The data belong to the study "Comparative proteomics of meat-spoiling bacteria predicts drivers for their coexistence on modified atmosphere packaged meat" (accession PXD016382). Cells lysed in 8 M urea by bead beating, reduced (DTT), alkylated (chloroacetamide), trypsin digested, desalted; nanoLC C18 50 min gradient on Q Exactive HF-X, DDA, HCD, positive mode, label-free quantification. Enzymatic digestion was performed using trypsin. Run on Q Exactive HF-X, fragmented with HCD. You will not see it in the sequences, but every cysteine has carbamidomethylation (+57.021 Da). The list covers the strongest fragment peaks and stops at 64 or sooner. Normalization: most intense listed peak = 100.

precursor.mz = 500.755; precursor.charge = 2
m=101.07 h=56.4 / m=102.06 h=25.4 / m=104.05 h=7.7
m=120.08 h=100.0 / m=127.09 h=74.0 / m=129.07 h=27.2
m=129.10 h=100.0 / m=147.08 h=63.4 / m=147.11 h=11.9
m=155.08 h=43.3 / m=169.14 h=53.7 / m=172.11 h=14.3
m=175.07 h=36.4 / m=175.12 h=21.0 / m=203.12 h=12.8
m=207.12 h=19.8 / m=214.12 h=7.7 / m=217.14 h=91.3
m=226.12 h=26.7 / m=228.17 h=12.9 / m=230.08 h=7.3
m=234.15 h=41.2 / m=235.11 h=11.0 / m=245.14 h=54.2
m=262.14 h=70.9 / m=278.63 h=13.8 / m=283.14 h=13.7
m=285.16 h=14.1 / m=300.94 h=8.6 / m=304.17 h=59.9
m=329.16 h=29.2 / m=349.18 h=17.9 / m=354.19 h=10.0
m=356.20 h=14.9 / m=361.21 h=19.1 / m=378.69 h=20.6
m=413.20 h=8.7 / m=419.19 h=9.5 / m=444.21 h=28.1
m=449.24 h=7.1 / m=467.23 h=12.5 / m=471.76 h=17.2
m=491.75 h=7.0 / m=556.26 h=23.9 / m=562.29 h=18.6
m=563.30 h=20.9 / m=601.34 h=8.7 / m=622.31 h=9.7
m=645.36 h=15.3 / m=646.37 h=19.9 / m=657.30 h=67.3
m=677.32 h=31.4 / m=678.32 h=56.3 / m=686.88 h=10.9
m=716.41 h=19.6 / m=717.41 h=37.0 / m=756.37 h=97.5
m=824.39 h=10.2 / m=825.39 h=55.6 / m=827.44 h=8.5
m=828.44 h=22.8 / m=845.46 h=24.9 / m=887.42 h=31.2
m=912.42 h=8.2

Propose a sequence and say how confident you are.
IMVTHDER
Estimated confidence: secure

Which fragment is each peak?
102.06 imm E | 104.05 imm M | 175.12 y1+ | 217.14 a2+ | 245.14 b2+ | 278.63 y4++ | 304.17 y2+ | 329.16 y5++ | 349.18 b6++ | 378.69 y6++ | 419.19 y3+ | 444.21 y7++ | 491.75 precursor-H2O++ | 556.26 y4+ | 657.30 y5+ | 756.37 y6+ | 887.42 y7+

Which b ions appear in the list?
b2 and b6.

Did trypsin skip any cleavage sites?
No.

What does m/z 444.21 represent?
The peak at m/z 444.21 belongs to y7++, i.e. the last 7 residues (MVTHDER), charge 2+.

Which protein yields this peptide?
ABC transporter ATP-binding protein (BTBSAS_10224, A0A1D2KCC4, Brochothrix thermosphacta), residues 196 to 203.